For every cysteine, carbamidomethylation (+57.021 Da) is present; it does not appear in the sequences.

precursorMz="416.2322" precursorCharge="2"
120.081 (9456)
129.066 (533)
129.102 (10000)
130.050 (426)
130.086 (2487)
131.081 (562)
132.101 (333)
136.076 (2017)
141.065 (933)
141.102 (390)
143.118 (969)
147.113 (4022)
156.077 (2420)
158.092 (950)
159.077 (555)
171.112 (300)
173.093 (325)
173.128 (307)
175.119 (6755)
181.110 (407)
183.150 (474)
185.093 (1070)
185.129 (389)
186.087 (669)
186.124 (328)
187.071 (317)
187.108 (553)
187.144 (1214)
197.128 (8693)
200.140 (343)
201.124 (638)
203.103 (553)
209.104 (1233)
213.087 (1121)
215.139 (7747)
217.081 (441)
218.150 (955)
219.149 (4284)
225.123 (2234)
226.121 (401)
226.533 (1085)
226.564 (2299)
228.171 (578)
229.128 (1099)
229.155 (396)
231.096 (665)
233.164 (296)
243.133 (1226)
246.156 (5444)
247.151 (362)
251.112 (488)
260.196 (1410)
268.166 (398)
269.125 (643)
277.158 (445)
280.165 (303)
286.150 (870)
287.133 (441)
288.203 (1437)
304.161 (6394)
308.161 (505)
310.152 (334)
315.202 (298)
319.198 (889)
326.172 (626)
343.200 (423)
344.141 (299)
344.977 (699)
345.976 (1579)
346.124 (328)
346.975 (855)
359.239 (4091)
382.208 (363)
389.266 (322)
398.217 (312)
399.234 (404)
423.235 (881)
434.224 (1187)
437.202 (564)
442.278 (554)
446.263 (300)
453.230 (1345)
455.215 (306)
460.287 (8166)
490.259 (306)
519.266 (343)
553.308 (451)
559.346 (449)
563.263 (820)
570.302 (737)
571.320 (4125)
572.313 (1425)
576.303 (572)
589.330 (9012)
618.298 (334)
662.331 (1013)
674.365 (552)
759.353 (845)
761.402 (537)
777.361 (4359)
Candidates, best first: {"ELETLAR": 0.99}
Monoisotopic mass: 830.4498 Da
Mass error: +0.1 ppm
Intensity explained: 34%
Source protein: Probable butyrate kinase (buk, A0ABX5QPX2)
Residues: 133-139
Organism: Fervidobacterium changbaicum
Measured neutral mass: 830.450 Da
Cleavage: one end was not made by the enzyme
Peak labels: 589.33 y5; 460.29 y4; 215.14 a2; 175.12 y1; 246.16 y2; 571.32 y5-H2O; 359.24 y3; 225.12 b2-H2O; 243.13 b2; 229.13 y2-NH3; 158.09 y1-NH3; 442.28 y4-H2O; 343.20 y6-NH3 2+; 455.22 b4-H2O

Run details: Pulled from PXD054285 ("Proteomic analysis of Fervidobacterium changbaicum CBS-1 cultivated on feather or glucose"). The sample was prepared from Fervidobacterium changbaicum. Comparative shotgun proteomics of the thermophilic bacterium Fervidobacterium changbaicum CBS-1 grown anaerobically on chicken feather or glucose as sole carbon source. Cellular proteome and exoproteome were analysed to find enzymes involved in feather keratin degradation. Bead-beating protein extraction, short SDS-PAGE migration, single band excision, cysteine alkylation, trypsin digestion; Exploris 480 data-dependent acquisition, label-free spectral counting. Sample conditions: strain: CBS-1; genome: CP026721. Protein digestion was performed with trypsin. Mass spectrometer used: Orbitrap Exploris 480.